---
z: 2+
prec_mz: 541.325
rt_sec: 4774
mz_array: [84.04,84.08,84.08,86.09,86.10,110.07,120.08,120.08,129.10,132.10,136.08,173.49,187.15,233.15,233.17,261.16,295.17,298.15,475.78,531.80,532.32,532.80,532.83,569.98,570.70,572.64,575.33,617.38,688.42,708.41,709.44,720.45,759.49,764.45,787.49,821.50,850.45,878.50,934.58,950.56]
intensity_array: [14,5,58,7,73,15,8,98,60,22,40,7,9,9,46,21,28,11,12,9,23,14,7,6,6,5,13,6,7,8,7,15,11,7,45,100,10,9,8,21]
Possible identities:
* FLTGRIVYI - 0.99
Modified residues: none | Elemental formula: C53H84N12O12 | Bonds covered: 7 of 8 | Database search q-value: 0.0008 | Observed mass: 1080.635 Da
Peak identities: 821.50 = y7, 120.08 = Imm-F, 86.10 = Imm-L/I, 233.17 = a2, 787.49 = b7, 136.08 = Imm-Y, 295.17 = y2, 532.32 = p-H2O++, 132.10 = y1, 950.56 = b8, 261.16 = b2, 720.45 = y6, 575.33 = b5, 475.78 = b8++, 759.49 = a7, 934.58 = y8, 688.42 = b6

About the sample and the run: Organism(s): Homo sapiens. Recorded for this sample: run type: fraction series; strain: SK-N-MC expressing HLA-A*02:01; material: cells; health: Ewing sarcoma; treatment: interferon gamma; dose: 100 IU/mL; time: 24 h; extract: HLA class I peptides (bb7.2 immunoprecipitation); fraction: 10. Enzyme: none (no digestion step). Acquisition details: instrument Orbitrap Fusion, fragmentation HCD.